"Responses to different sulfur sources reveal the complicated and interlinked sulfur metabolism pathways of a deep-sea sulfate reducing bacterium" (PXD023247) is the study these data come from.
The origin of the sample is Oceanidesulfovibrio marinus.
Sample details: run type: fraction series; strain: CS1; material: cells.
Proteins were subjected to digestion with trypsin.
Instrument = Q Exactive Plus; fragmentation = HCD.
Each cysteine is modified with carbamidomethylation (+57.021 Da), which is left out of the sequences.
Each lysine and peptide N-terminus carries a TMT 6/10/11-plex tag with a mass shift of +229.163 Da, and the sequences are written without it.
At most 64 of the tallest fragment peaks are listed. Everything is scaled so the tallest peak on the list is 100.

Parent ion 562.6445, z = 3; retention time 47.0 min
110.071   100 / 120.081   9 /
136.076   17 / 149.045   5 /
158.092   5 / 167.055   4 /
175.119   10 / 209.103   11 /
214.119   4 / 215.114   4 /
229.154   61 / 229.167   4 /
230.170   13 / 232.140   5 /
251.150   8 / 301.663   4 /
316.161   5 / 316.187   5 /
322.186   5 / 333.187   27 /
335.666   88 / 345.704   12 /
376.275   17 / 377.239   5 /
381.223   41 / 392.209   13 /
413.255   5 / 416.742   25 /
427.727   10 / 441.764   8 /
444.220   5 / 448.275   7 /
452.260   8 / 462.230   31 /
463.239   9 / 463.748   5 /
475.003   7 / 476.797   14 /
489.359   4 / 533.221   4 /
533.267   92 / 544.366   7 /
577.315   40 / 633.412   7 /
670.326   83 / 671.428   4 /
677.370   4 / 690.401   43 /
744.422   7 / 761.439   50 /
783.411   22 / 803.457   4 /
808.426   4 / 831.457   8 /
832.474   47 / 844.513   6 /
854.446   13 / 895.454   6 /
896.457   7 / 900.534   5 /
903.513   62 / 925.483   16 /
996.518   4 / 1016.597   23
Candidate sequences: {"FAELAAALHAETGR": "99%"}
Chemical formula: C72[13C]4H121N20[15N]O22
Calculated monoisotopic mass: 1684.9100 Da
Matched intensity: 73%
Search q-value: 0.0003
Residues the ladder does not order: none
Annotated peaks:
110.071   100 imm(H) / 120.081   9 imm(F) /
136.076   17 ? / 149.045   5 ? /
158.092   5 y1-17 / 167.055   4 ? /
175.119   10 y1 / 209.103   11 internal HA /
214.119   4 internal AAA / 215.114   4 y2-17 /
229.154   61 ? / 229.167   4 ? /
230.170   13 tag ion / 232.140   5 y2 /
251.150   8 internal LH / 301.663   4 ? /
316.161   5 y3-17 / 316.187   5 ? /
322.186   5 internal ALH / 333.187   27 y3 /
335.666   88 y6^2 / 345.704   12 ? /
376.275   17 ? / 377.239   5 b1 /
381.223   41 ? / 392.209   13 y7^2 /
413.255   5 ? / 416.742   25 ? /
427.727   10 y8^2 / 441.764   8 ? /
444.220   5 y4-18 / 448.275   7 b2 /
452.260   8 ? / 462.230   31 y4 /
463.239   9 ? / 463.748   5 ? /
475.003   7 ? / 476.797   14 ? /
489.359   4 ? / 533.221   4 ? /
533.267   92 y5 / 544.366   7 ? /
577.315   40 b3 / 633.412   7 ? /
670.326   83 y6 / 671.428   4 ? /
677.370   4 b11^2 / 690.401   43 b4 /
744.422   7 ? / 761.439   50 b5 /
783.411   22 y7 / 803.457   4 ? /
808.426   4 ? / 831.457   8 ? /
832.474   47 b6 / 844.513   6 ? /
854.446   13 y8 / 895.454   6 ? /
896.457   7 ? / 900.534   5 ? /
903.513   62 b7 / 925.483   16 y9 /
996.518   4 y10 / 1016.597   23 b8